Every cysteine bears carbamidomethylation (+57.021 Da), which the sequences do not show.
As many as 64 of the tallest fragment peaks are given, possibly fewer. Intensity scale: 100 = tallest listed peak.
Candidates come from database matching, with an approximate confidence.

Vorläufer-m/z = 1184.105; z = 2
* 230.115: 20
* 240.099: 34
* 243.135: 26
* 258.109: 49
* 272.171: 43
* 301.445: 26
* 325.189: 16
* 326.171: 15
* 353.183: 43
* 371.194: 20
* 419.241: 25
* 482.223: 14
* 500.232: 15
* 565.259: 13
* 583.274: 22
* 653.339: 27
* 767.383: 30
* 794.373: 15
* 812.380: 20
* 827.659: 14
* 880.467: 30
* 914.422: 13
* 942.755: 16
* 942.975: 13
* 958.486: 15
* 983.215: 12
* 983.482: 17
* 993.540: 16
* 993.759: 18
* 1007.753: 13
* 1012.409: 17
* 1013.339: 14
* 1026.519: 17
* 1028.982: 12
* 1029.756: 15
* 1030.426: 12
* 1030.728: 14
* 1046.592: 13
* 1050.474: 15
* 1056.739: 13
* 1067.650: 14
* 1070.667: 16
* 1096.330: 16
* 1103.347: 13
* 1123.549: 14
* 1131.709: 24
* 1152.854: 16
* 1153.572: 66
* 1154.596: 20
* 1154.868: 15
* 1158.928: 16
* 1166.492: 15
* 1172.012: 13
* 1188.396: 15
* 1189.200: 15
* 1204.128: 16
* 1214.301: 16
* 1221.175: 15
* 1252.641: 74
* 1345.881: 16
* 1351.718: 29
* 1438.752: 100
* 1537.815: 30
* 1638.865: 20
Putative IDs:
1) EQLETQTVSVVCLLNSFFPR - very strong, 99%
Mods: only the fixed ones
Share of listed intensity explained: 54%
Bond coverage: 15 of 19
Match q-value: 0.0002
Observed mass: 2366.195 Da
Assignments:
ion	m/z
y2 +PR	272.171
y3 +F	419.241
y5 +SF	653.339
y6 +N	767.383
y7 +L	880.467
y8 +L	993.540
y9 +C	1153.572
y10 +V	1252.641
y11 +V	1351.718
y12 +S	1438.752
y13 +V	1537.815
y14 +T	1638.865
b2 +EQ	258.109
b3 +L	371.194
b4 +E	500.232
b2-H2O	240.099
b3-H2O	353.183
b4-H2O	482.223
b5-H2O	583.274
b7-H2O	812.380
a2	230.115
internal LE	243.135

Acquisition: Taxonomy: Sus scrofa domesticus. The digest was prepared with trypsin. MS instrument: Q Exactive HF | fragmentation: HCD.